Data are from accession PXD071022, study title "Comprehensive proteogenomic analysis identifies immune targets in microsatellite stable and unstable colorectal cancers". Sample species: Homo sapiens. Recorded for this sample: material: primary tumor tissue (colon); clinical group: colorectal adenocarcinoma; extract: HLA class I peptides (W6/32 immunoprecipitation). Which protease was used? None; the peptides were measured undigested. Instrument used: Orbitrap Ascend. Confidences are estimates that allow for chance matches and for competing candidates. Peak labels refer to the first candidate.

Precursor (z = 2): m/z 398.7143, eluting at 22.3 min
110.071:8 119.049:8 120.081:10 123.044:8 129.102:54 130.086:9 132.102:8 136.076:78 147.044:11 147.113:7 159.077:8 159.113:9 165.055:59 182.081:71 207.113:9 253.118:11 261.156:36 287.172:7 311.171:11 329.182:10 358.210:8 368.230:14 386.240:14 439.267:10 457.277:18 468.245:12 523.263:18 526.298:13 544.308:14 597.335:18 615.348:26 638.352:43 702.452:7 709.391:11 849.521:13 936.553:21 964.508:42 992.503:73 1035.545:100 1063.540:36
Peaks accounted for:
182.081  y1
253.118  y2
638.352  y6
709.391  y7
159.077  b2
287.172  b3
386.240  b4
544.308  b6
615.348  b7
368.230  b4-H2O
526.298  b6-H2O
597.335  b7-H2O
329.182  VGTA internal
136.076  immonium Y
Candidate: SAKVGTAY (0.98)
Elemental formula: C35H57N9O12; Calculated monoisotopic mass: 795.4127 Da; Error: +1.7 ppm; Cleavages seen: 6 of 7; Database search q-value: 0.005; From protein: Pleckstrin homology domain-containing family H member 1 (PLEKHH1, Q9ULM0); Residues: 799-806; Species: Homo sapiens